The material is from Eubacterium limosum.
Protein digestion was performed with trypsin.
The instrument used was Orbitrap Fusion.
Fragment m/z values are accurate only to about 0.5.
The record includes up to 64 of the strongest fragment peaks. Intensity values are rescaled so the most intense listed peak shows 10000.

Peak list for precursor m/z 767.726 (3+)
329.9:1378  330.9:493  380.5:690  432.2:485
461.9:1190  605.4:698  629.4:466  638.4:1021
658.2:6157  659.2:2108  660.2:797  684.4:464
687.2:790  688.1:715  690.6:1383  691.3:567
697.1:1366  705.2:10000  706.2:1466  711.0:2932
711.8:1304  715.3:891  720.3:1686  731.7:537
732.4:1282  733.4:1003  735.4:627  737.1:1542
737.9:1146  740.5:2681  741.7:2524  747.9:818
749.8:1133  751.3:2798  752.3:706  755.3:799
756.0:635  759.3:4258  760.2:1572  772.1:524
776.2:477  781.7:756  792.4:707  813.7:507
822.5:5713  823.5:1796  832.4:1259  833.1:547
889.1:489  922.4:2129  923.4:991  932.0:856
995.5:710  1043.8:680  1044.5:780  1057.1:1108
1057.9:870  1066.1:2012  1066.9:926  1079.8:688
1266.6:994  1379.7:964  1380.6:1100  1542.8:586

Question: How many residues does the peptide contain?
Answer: 20 residues long.

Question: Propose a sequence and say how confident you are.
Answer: GIPQELIASLDELYTPEQER
Reliability: 0.99

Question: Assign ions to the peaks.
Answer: y(5) = 658.2, b(15)^2 = 822.5, y(6) = 759.3, b(7) = 751.3, y(12)^2 = 740.5, y(7) = 922.4, y(5)+i = 659.2, y(18)^2 = 1066.1, y(6)+i = 760.2, b(13)^2 = 690.6, y(5)^2 = 329.9, y(11)^2 = 697.1, y(14)^2 = 832.4, y(7)^2 = 461.9, y(18)-H2O^2 = 1057.1, b(6) = 638.4, b(12) = 1266.6, y(7)+i = 923.4, b(13) = 1379.7, b(7)+i = 752.3, b(14) = 1542.8, b(14)^2 = 772.1, y(15)^2 = 889.1, y(3) = 432.2

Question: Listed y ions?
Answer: y3, y5, y6, y7, y11, y12, y14, y15 and y18.